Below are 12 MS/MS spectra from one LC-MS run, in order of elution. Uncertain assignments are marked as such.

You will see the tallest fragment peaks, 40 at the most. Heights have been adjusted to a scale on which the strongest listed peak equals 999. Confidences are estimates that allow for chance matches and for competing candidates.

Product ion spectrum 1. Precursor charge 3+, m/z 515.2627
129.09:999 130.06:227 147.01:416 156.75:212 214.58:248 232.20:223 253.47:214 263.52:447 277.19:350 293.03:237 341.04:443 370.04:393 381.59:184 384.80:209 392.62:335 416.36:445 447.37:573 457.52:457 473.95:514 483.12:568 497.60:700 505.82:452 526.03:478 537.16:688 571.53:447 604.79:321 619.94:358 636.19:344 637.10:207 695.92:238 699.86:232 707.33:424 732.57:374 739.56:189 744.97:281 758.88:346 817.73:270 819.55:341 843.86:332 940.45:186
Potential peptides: not identified

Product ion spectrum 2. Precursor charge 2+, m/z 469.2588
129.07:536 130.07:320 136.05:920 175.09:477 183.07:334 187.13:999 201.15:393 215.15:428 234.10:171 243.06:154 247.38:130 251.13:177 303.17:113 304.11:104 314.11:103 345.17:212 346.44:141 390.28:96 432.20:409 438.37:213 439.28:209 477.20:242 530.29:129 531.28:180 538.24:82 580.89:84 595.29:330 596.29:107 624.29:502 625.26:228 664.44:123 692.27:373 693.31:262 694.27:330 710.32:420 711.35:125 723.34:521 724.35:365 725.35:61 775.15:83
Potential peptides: {"TLVFSQSR": "85%"}
Bond coverage: 5 of 7
Peak annotations: 187.13: a2; 723.34: y6; 624.29: y5; 175.09: y1; 215.15: b2; 477.20: y4; 625.26: y5 isotope; 530.29: b5-H2O; 314.11: b3; 390.28: y3

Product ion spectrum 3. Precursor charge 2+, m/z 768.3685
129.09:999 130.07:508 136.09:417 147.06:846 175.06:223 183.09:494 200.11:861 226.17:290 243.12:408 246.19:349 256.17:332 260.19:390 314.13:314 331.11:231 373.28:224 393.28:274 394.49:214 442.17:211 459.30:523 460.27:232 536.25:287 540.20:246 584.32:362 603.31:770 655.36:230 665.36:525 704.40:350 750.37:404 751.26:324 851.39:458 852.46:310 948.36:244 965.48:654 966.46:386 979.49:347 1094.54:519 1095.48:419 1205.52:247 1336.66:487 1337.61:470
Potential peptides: {"AQNQENGEYEILK": "99%"}
Bond coverage: 9 of 12
Peak annotations: 129.09: y1-H2O; 200.11: b2; 147.06: y1; 965.48: y8; 665.36: y5; 1094.54: y9; 183.09: b2-NH3; 1336.66: y11; 1337.61: y11 isotope; 851.39: y7; 1095.48: y9 isotope; 136.09: imm Y; 260.19: y2; 966.46: y8 isotope; 314.13: b3; 852.46: y7 isotope; 1205.52: y10-NH3; 373.28: y3; 442.17: b4

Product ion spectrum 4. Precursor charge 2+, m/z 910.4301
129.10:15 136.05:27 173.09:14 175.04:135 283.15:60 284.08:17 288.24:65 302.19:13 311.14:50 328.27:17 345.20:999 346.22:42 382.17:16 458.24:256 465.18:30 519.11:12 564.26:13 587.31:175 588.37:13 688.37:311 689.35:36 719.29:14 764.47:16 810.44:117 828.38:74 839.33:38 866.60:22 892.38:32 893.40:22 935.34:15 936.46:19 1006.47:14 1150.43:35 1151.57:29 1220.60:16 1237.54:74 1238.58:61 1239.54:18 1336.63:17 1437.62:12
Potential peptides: no confident match

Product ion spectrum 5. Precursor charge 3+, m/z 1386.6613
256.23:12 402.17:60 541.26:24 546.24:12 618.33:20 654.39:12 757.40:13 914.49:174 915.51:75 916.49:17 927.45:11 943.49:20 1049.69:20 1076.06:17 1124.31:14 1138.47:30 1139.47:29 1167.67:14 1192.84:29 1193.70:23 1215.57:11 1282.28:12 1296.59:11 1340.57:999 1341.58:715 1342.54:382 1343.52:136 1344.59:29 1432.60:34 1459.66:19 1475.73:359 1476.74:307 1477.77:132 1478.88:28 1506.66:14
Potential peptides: no reliable match

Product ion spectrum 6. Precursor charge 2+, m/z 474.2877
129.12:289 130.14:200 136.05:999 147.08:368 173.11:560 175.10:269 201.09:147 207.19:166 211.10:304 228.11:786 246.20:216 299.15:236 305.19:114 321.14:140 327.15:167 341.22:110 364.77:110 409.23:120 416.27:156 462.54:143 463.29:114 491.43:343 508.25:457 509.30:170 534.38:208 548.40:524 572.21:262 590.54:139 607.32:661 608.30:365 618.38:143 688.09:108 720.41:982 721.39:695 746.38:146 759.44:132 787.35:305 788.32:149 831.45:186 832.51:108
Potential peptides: {"VQIVGIYR": "80%"}
Peak annotations: 136.05: imm Y; 720.41: y6; 228.11: b2; 607.32: y5; 508.25: y4; 211.10: b2-NH3; 175.10: y1; 831.45: y7-NH3; 509.30: y4 isotope; 321.14: y2-NH3; 341.22: b3; 832.51: y7-NH3 isotope

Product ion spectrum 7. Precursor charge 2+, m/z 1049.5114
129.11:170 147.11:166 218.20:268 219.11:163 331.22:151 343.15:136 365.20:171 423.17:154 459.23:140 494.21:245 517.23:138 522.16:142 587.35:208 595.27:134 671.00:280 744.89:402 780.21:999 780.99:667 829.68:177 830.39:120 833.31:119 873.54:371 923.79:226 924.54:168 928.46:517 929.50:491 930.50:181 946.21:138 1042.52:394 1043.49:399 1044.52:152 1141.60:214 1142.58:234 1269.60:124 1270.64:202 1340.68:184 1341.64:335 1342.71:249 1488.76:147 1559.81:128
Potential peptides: no peptide assigned

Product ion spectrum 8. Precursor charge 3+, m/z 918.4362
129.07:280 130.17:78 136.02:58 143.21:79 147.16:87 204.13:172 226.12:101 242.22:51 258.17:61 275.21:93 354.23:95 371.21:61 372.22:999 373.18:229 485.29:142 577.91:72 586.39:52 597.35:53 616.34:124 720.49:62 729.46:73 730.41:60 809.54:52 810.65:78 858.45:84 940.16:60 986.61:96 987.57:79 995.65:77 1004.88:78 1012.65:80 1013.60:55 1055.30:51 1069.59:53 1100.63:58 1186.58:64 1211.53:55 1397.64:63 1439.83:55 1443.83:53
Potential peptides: {"GGPPSQFHDSSNGQNGSLQEIMIPAGK": "90%"}
Bond coverage: 11 of 26
Peak annotations: 372.22: y4; 129.07: y1-H2O; 373.18: y4 isotope; 204.13: y2; 485.29: y5; 616.34: y6; 986.61: y9; 354.23: y4-H2O; 275.21: y3; 147.16: y1; 858.45: y8; 1012.65: b20^2+; 729.46: y7; 1186.58: y11; 258.17: y3-NH3; 1211.53: b12; 1069.59: b21^2+

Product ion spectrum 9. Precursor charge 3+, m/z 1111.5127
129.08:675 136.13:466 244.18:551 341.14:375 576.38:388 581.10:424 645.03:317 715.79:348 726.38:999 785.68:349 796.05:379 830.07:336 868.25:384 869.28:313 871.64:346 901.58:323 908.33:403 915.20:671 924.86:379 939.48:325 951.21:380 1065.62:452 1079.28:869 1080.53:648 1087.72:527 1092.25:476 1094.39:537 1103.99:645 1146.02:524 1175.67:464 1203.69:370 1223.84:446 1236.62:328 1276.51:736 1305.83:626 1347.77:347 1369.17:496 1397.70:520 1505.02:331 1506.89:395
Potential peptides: no reliable match

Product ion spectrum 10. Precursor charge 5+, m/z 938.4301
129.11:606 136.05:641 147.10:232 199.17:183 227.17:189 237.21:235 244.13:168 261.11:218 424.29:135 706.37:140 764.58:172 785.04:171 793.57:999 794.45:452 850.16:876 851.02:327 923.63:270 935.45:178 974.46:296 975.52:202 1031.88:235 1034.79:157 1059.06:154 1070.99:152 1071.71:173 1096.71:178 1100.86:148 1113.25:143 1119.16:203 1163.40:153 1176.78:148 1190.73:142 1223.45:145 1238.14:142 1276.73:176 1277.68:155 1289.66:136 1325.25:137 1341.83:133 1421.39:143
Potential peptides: {"VHKDECAYSFHTPETDSGLYICMNTFLGFGRPYVEQQYNK": "90%"}
Bond coverage: 9 of 39
Peak annotations: 793.57: y13^2+; 850.16: y14^2+; 136.05: imm Y; 129.11: y1-H2O; 974.46: b17^2+ or y16^2+; 923.63: y15^2+; 237.21: b2; 147.10: y1; 261.11: y2; 1096.71: y18^2+; 1071.71: y8; 244.13: y2-NH3; 1163.40: b10-NH3; 1289.66: a11; 424.29: y3

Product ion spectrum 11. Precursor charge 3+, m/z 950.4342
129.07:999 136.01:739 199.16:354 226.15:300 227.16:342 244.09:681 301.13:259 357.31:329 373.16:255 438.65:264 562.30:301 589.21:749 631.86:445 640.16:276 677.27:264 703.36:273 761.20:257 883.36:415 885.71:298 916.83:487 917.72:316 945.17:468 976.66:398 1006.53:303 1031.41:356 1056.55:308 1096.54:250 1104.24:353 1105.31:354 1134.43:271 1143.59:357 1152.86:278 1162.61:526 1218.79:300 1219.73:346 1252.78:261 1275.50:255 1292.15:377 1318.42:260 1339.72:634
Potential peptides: {"IGNELDEQSVMLDDFSHELDTAQSR": "80%", "IGNELDEQAVM[Oxidation]LDDFSHELDTAQSR": "10%"}
Different peptides fit this precursor.
Peak annotations (best match): 589.21: y15^3+; 883.36: y15^2+; 1143.59: y10; 1056.55: y9; 562.30: y5; 1218.79: y21^2+; 703.36: y12^2+; 677.27: y6; 761.20: y13^2+; 373.16: y3-NH3

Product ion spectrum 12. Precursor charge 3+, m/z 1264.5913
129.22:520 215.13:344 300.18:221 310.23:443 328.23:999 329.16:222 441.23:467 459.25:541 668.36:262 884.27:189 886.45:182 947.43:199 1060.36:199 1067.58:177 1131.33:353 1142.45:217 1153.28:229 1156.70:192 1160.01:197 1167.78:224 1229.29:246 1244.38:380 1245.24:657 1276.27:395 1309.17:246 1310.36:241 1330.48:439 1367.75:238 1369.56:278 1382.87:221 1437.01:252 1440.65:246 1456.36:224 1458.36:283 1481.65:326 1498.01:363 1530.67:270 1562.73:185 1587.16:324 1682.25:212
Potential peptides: not identified

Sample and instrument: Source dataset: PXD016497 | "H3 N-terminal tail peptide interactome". Source species: Xenopus laevis. Recorded for this sample: material: egg extract; extract: biotinylated H3.3 N-terminal tail peptide pull-down, streptavidin beads. The proteins underwent trypsin digestion. Fragment spectra were generated by HCD and measured on Orbitrap Fusion. Fragment m/z values are accurate only to about 0.5.